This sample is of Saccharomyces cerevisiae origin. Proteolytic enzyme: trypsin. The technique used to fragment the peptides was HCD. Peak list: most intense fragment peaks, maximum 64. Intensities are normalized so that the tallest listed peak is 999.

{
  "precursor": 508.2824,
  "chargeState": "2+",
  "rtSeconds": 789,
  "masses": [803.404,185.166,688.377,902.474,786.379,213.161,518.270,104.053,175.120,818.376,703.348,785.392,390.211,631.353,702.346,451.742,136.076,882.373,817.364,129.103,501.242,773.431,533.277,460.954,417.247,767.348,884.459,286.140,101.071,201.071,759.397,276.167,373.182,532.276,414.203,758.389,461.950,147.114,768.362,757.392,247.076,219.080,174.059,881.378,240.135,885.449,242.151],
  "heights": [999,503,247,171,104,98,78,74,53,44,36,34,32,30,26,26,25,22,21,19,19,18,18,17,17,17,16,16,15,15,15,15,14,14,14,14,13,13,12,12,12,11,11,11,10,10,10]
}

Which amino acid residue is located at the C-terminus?
Arginine, R.

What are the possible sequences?
IVN[Deamidated]GLQNTR
Confidence: 99%

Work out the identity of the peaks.
- 803.404: y7+
- 185.166: a2+
- 688.377: y6+
- 902.474: y8+
- 786.379: y7-NH3+
- 213.161: b2+
- 518.270: y4+
- 175.120: y1+
- 785.392: y7-H2O+
- 390.211: y3+
- 631.353: y5+
- 451.742: y8++
- 501.242: y4-NH3+
- 884.459: y8-H2O+
- 286.140: internal N[Deamidated]GL
- 101.071: Q immonium
- 276.167: y2+
- 373.182: y3-NH3+
- 414.203: internal N[Deamidated]GLQ
- 885.449: y8-NH3+
- 242.151: internal LQ

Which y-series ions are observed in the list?
y1, y2, y3, y4, y5, y6, y7 and y8.

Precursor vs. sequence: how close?
By calculation the m/z is 508.2802, which means an error of +4.4 ppm.

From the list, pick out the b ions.
b2.

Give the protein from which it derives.
Mitochondrial import inner membrane translocase subunit TIM8 (TIM8, P57744), residues 79 to 87.